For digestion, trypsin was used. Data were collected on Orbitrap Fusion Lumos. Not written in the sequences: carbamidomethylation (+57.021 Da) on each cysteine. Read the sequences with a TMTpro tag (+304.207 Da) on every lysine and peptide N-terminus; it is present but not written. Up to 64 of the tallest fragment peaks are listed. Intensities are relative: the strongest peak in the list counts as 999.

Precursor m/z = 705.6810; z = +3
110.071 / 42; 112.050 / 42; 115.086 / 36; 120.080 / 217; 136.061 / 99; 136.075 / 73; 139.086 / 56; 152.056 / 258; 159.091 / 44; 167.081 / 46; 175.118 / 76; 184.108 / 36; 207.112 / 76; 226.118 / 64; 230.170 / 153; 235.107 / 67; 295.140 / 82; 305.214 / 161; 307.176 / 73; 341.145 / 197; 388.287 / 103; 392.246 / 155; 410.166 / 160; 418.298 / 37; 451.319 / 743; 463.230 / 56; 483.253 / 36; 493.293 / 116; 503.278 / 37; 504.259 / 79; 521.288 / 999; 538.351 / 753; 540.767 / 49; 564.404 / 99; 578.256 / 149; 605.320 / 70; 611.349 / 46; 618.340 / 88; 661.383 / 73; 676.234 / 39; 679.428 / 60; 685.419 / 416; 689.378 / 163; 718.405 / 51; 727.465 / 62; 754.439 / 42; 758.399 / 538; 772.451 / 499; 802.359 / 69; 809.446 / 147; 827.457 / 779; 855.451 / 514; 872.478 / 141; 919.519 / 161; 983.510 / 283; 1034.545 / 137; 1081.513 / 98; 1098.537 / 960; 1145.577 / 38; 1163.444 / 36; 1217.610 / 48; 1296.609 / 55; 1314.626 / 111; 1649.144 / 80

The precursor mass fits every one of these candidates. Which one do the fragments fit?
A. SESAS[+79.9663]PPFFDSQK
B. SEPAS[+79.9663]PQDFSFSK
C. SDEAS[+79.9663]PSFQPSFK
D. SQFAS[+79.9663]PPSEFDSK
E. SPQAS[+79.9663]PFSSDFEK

B, sequence SEPAS[+79.9663]PQDFSFSK.

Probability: 99%
Fragment ions: 120.080 -> immonium F; 207.112 -> internal FS-CO; 226.118 -> internal PQ; 235.107 -> internal FS; 305.214 -> intact tag; 341.145 -> internal PQD; 392.246 -> b1; 451.319 -> y1; 493.293 -> a2; 503.278 -> b2-H2O; 521.288 -> b2; 538.351 -> y2; 618.340 -> b3; 661.383 -> a4; 676.234 -> internal PAS[+79.9663]PQD; 685.419 -> y3; 689.378 -> b4; 754.439 -> y4-H2O; 758.399 -> b5-H3PO4; 772.451 -> y4; 855.451 -> b6-H3PO4; 919.519 -> y5; 983.510 -> b7-H3PO4; 1034.545 -> y6; 1098.537 -> b8-H3PO4; 1145.577 -> y7-NH3